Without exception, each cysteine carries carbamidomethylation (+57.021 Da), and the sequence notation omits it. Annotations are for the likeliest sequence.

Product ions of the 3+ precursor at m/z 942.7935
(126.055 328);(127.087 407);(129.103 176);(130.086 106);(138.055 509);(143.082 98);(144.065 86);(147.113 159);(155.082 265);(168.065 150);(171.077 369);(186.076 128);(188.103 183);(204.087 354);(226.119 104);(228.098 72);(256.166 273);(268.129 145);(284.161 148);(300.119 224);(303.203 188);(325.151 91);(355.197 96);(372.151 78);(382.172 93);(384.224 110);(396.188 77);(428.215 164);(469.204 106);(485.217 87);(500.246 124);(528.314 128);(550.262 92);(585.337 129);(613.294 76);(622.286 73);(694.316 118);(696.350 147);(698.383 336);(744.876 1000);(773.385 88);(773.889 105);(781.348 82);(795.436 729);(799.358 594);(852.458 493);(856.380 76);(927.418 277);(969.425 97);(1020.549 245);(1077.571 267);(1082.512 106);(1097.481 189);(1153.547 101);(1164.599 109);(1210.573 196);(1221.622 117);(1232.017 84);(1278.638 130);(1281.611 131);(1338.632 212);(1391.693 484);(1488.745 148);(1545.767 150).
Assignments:
147.11 y1 +K
303.20 y3 +GV
528.31 y5 +PQ
585.34 y6 +G
698.38 y7 +P[Oxidation]
795.44 y8 +P
852.46 y9 +G
1020.55 y11 +PA
1077.57 y12 +G
1164.60 y13 +S
1221.62 y14 +G
1278.64 y15 +G
1391.69 y16 +P[Oxidation]
696.35 y16 2+
1488.75 y17 +P
744.88 y17 2+
1545.77 y18 +G
773.39 y18 2+
613.29 b7
799.36 b9 +EG
856.38 b10 +G
927.42 b11 +A
1097.48 b13 +P[Oxidation]G
1210.57 b14 +I
1281.61 b15 +A
1338.63 b16 +G
129.10 y1-H2O
130.09 y1-NH3
781.35 b9-H2O
127.09 int(GP-CO)
143.08 int(P[Oxidation]G-CO)
155.08 int(GP)
171.08 int(P[Oxidation]G)
226.12 int(PQ)
228.10 int(P[Oxidation]GG)
268.13 int(GPP[Oxidation])
284.16 int(P[Oxidation]GI)
300.12 int(P[Oxidation]GE)
325.15 int(GPP[Oxidation]G)
355.20 int(AP[Oxidation]GI)
372.15 int(P[Oxidation]GGSG)
396.19 int(P[Oxidation]GPQ)
428.22 int(P[Oxidation]GEK)
469.20 int(PP[Oxidation]GGSG)
550.26 int(PP[Oxidation]GPQG)
773.89 y18 2+ M+1
Leading candidate: GAP[Oxidation]GEKGEGGAP[Oxidation]GIAGPP[Oxidation]GGSGPAGPP[Oxidation]GPQGVK 0.55
Measured neutral mass: 2825.359 Da

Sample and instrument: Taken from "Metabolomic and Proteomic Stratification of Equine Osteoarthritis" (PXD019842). Taxon: Equus caballus. Recorded for this sample: material: synovial fluid; extract: native (no depletion). The protease used was trypsin. For these measurements the instrument was Q Exactive.